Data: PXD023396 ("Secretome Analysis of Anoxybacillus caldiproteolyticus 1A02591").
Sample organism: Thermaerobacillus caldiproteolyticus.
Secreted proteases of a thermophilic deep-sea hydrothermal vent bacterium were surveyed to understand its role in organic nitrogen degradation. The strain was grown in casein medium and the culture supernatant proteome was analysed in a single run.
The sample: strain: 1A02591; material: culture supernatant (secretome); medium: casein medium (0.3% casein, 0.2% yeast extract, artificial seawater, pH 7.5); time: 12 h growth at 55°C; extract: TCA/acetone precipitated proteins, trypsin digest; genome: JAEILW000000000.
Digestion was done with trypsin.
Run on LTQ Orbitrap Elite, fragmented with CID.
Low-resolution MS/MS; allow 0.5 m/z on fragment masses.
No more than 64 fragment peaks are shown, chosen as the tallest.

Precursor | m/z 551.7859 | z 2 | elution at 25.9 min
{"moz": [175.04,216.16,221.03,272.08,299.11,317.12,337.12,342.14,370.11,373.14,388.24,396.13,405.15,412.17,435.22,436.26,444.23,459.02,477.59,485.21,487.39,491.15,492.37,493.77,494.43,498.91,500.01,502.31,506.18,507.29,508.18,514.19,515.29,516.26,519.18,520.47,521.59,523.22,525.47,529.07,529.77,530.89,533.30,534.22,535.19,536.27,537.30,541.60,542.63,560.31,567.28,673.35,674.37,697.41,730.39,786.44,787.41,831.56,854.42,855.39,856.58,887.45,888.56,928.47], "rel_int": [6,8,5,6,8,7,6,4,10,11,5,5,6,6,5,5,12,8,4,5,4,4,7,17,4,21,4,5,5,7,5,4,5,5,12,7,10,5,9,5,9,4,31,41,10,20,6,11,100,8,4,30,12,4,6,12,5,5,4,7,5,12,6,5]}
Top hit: SQTIHYTPR (0.99)
PTMs: none | Theoretical neutral mass: 1101.5567 Da | Precursor mass error: +0.5 ppm | Share of listed intensity explained: 46% | Bonds covered: 7 of 8 | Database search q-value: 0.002 | Protein match: ATP-dependent Clp protease ATP-binding subunit ClpC (HNR31_003611, A0A7W0C0H4) | Precursor neutral mass: 1101.557 Da | Peptide ends: one end was not made by the enzyme
Marked peaks: precursor-H2O^2 = 542.63; y_5 = 673.35; y_4 = 536.27; y_7 = 887.45; y_7^2 = 444.23; y_5+i = 674.37; y_6 = 786.44; y_4-NH3 = 519.18; y_3 = 373.14; b_2 = 216.16; b_3-H2O = 299.11; b_3 = 317.12; b_6 = 730.39; y_2 = 272.08; y_1 = 175.04; y_7+i = 888.56; b_4-H2O = 412.17; y_4+i = 537.30; y_6+i = 787.41; b_8 = 928.47; b_5 = 567.28